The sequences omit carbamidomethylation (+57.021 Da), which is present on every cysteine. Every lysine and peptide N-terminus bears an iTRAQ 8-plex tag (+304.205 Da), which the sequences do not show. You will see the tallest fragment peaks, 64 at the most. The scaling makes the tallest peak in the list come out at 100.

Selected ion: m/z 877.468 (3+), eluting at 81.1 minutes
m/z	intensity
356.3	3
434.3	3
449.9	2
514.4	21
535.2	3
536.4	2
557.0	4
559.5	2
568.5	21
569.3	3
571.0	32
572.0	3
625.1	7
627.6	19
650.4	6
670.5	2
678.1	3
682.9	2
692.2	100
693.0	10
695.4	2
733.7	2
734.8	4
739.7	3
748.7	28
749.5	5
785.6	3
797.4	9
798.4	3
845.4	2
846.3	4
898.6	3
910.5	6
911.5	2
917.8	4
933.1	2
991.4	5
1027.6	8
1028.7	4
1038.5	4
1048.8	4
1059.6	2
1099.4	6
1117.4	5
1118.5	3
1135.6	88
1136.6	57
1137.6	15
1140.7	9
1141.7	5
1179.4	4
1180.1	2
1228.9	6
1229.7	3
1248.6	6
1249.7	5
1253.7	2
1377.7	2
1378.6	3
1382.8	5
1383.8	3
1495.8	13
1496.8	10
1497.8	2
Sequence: HTEILEILEIPQLM[+15.9949]DTCVR - firm
PTMs: oxidation on M14 | Share of listed intensity explained: 85% | Backbone bonds with an ion: 15 of 18 | Order taken from the database: H1-I4
Ions assigned:
434.3  y3
449.9  b5²⁺
514.4  b6²⁺
535.2  y4
568.5  y9²⁺
571.0  b7²⁺
625.1  y10²⁺
627.6  b8²⁺
650.4  y5
682.9  b9-H2O²⁺
692.2  b9²⁺
748.7  b10²⁺
785.6  b4
797.4  y6
798.4  y6 13C
898.6  b5
910.5  y7
911.5  y7 13C
917.8  b13²⁺
1027.6  b6
1028.7  b6 13C
1038.5  y8
1048.8  b15²⁺
1099.4  b16²⁺
1135.6  y9
1136.6  y9 13C
1140.7  b7
1141.7  b7 13C
1179.4  b17²⁺
1228.9  b18²⁺
1248.6  y10
1249.7  y10 13C
1253.7  b8
1377.7  y11
1378.6  y11 13C
1382.8  b9
1383.8  b9 13C
1495.8  b10
1496.8  b10 13C

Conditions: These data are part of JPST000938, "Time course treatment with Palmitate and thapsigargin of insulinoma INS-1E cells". The sample was taken from Rattus rattus. Sample conditions: material: INS-1E insulinoma cells; strain: INS-1E. The sample was digested using trypsin. MS/MS on LTQ Orbitrap Velos, fragmentation by CID. Fragment tolerance: 0.5 m/z.